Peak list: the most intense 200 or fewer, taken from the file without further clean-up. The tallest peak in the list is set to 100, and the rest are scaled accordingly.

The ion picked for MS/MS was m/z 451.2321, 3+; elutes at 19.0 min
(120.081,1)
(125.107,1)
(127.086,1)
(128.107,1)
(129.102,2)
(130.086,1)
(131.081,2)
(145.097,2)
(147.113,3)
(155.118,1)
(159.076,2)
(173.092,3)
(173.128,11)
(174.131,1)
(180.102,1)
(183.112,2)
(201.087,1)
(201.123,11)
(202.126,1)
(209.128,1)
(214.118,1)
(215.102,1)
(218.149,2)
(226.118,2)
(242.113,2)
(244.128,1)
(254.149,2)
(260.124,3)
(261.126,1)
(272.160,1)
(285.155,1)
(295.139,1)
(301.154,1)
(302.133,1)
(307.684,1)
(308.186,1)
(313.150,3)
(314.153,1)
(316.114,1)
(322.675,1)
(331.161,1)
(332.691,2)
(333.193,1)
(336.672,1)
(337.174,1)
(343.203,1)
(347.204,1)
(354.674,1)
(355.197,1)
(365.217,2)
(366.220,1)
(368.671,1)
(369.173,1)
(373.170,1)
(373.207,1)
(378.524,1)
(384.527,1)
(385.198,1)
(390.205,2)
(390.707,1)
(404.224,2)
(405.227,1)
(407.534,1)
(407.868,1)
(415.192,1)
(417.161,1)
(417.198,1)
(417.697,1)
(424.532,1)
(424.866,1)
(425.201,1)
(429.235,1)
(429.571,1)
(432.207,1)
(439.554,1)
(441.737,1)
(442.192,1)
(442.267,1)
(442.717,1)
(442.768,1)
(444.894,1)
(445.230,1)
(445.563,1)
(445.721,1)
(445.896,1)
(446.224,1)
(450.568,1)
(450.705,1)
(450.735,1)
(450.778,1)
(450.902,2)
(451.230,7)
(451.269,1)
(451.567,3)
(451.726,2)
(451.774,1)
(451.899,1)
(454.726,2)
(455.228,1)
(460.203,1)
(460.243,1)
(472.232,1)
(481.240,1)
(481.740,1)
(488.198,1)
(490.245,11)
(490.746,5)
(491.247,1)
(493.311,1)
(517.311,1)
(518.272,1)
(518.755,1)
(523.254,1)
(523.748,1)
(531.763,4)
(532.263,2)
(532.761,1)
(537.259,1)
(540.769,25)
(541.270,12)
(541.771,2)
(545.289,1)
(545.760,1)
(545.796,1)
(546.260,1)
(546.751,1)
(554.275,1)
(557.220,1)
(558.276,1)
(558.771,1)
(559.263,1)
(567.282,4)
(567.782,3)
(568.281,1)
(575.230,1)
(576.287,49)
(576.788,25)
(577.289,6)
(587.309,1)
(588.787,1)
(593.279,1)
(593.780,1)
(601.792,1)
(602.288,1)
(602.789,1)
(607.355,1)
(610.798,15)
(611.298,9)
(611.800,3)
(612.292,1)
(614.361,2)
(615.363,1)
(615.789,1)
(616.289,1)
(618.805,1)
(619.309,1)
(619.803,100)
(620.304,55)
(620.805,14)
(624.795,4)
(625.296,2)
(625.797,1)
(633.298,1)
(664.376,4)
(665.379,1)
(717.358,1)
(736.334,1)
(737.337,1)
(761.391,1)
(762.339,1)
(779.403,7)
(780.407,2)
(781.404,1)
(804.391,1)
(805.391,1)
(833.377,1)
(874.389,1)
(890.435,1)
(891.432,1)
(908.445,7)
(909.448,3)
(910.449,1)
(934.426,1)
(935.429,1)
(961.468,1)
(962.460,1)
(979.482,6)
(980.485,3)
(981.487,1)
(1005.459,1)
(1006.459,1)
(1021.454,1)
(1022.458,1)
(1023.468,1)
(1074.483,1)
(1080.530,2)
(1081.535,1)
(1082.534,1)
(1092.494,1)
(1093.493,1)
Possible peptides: {"ISATAEDGNKFAK": "99%"}
Mods: none
Elemental formula: C58H94N16O21
Theoretical neutral mass: 1350.6779 Da
Precursor mass error: -2.6 ppm
Share of listed intensity explained: 88%
Bond coverage: 12 of 12
Neutral mass: 1350.674 Da
Residues whose order the peaks leave open: none
Ions assigned: y1 (147.113) | y2 (218.149) | y3 (365.217) | y3^2 (183.112) | y4 (493.311) | y5 (607.355) | y6 (664.376) | y6^2 (332.691) | y7 (779.403) | y7^2 (390.205) | y8 (908.445) | y8^2 (454.726) | y9 (979.482) | y9^2 (490.245) | y10 (1080.530) | y10^2 (540.769) | y11^2 (576.287) | y11^3 (384.527) | y12^2 (619.803) | b2 (201.123) | b3 (272.160) | b4 (373.207) | y1-18 (129.102) | y1-17 (130.086) | y7-18 (761.391) | y8-18 (890.435) | y8-18^2 (445.721) | y9-18 (961.468) | y9-17 (962.460) | y9-18^2 (481.240) | y10-18^2 (531.763) | y11-18^2 (567.282) | y12-18^2 (610.798) | b3-18 (254.149) | b4-18 (355.197) | b11-18^2 (558.771) | b11-17^2 (559.263) | a2 (173.128) | prec-18^3 (445.230) | prec^3 (451.230) | internal-SA-28 (131.081) | internal-AT-28 (145.097) | internal-SA (159.076) | internal-AT (173.092) | internal-AE (201.087) | internal-ATA-18 (226.118) | internal-SAT-18 (242.113) | internal-ATA (244.128) | internal-SAT (260.124) | internal-TAE (302.133) | internal-AED (316.114) | internal-SATA (331.161) | internal-ATAE (373.170) | internal-DGNK (415.192) | internal-TAED (417.161) | Imm-F (120.081) | a2 isotope (174.131) | b2 isotope (202.126) | internal-SAT isotope (261.126) | y6^2 isotope (333.193) | y3 isotope (366.220) | y7^2 isotope (390.707) | prec-18^3 isotope (445.563) | prec-18^3 2nd isotope (445.896) | y8-18^2 isotope (446.224) | prec^3 isotope (451.567) | prec^3 2nd isotope (451.899) | y8^2 isotope (455.228) | y9-18^2 isotope (481.740) | y9^2 isotope (490.746) | y9^2 2nd isotope (491.247) | y10-18^2 isotope (532.263) | y10-18^2 2nd isotope (532.761) | y10^2 isotope (541.270) | y10^2 2nd isotope (541.771) | y11-18^2 isotope (567.782) | y11-18^2 2nd isotope (568.281) | y11^2 isotope (576.788) | y11^2 2nd isotope (577.289) | y12-18^2 isotope (611.298) | y12-18^2 2nd isotope (611.800) | y12^2 isotope (620.304) | y12^2 2nd isotope (620.805) | y6 isotope (665.379) | y7 isotope (780.407) | y7 2nd isotope (781.404) | y8-18 isotope (891.432) | y8 isotope (909.448) | y8 2nd isotope (910.449) | y9 isotope (980.485) | y9 2nd isotope (981.487) | y10 isotope (1081.535) | y10 2nd isotope (1082.534)

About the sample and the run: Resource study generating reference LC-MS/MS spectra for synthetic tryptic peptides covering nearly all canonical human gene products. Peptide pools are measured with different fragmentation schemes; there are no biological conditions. Sample conditions: run type: standard. Fragmented using HCD. The peptides are synthetic standards.